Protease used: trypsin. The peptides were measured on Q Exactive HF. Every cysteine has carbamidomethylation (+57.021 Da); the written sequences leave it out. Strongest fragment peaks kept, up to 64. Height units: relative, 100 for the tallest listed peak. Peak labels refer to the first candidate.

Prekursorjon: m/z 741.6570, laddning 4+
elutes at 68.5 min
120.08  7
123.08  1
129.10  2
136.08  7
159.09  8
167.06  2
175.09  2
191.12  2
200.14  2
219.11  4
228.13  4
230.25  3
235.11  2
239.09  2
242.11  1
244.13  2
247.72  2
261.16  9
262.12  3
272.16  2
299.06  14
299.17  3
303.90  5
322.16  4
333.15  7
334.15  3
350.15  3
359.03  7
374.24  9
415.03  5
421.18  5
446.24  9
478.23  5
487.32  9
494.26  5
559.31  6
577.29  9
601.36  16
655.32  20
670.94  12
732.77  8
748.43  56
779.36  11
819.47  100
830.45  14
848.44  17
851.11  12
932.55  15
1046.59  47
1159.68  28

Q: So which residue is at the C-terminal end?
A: K = lysine.

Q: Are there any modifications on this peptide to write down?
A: Modifications to report: none.

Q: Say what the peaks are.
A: [(261.16, "y2"), (374.24, "y3"), (487.32, "y4"), (601.36, "y5"), (748.43, "y6"), (819.47, "y7"), (932.55, "y8"), (1046.59, "y9"), (1159.68, "y10"), (219.11, "b2"), (478.23, "b5"), (577.29, "b6"), (848.44, "b9"), (129.10, "y1-18"), (244.13, "y2-17"), (830.45, "b9-18"), (191.12, "a2"), (200.14, "int. LN-28"), (228.13, "int. LN"), (235.11, "int. YA"), (262.12, "int. FN"), (272.16, "int. TAV"), (322.16, "int. WY-28"), (333.15, "int. AFN"), (334.15, "int. FW"), (350.15, "int. WY"), (421.18, "int. WYA"), (446.24, "int. NIAF"), (120.08, "imm F"), (136.08, "imm Y"), (159.09, "imm W")]

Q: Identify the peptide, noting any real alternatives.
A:
1. FASTAVTLGYILFWYALNIAFNLLNK, 0.99

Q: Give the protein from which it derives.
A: Plastid triose phosphate/phosphate translocator (A6XGR6, Polytomella parva), residues 83 to 108.

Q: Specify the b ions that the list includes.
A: b2, b5, b6 and b9.

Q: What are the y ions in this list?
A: y2, y3, y4, y5, y6, y7, y8, y9 and y10.

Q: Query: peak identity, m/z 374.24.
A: The signal at m/z 374.24 is annotated y3: the last 3 residues (LNK), charge 1+.